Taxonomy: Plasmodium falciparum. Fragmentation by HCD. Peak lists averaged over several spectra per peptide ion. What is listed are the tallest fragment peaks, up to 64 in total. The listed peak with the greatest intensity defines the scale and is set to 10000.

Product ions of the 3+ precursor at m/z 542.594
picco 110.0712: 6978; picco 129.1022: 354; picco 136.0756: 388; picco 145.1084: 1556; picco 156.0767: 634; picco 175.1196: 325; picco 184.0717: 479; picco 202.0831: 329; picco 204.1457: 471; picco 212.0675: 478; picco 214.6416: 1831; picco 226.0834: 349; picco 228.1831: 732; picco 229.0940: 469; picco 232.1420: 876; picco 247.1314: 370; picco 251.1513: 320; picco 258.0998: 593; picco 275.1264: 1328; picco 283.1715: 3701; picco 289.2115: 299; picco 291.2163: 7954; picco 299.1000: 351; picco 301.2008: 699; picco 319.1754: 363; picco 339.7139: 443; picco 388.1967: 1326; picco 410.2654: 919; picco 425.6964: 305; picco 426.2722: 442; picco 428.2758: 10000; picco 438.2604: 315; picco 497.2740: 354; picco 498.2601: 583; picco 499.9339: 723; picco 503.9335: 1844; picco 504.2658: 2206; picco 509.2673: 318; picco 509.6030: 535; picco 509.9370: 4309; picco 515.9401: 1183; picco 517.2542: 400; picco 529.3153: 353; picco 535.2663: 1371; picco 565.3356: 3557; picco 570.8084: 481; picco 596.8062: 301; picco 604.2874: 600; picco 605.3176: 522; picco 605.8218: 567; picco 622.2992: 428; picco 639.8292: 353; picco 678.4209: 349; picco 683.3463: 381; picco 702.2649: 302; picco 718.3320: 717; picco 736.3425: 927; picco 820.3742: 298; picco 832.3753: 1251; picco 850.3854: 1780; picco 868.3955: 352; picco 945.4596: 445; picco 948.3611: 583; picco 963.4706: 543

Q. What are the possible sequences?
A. (itraq4)-SSS(ph)FSNNIHHK(itraq4) 95%

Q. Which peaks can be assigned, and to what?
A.
y1+ 291.22
y2+ 428.28
y2++ 214.64
y3+ 565.34
y3++ 283.17
y4+ 678.42
y4++ 339.71
y7++ 497.27
y8++ 570.81
b1+ 232.14
b2+ 319.18
b7+ 948.36
y2-H2O+ 410.27
y9-H3PO4++ 605.32
b3-H3PO4+ 388.20
b4-H3PO4+ 535.27
b5-H3PO4+ 622.30
b5-H2O+ 702.26
b6-H3PO4+ 736.34
b7-H3PO4+ 850.39
b8-H3PO4+ 963.47
a1+ 204.15
precursor-H3PO4+++ 509.94
int SN-H2O 184.07
int SN 202.08
int NN 229.09
int HH-CO 247.13
int IH 251.15
int HH 275.13
imm(H) 110.07
intact tag 145.11
y9-H3PO4++ isotope 605.82